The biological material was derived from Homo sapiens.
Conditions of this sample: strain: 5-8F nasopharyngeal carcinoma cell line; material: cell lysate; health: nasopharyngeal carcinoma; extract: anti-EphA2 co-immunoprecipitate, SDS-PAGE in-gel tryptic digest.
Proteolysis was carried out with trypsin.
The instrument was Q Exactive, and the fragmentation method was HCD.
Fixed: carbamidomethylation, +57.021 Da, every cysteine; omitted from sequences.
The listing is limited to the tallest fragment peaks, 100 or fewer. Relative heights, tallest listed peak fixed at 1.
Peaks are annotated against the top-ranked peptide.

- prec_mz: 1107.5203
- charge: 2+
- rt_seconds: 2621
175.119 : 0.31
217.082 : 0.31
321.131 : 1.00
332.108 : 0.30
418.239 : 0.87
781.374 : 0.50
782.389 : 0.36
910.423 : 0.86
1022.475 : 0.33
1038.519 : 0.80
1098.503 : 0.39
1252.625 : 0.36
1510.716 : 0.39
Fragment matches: -
Candidate: not identified
Measured neutral mass: 2213.026 Da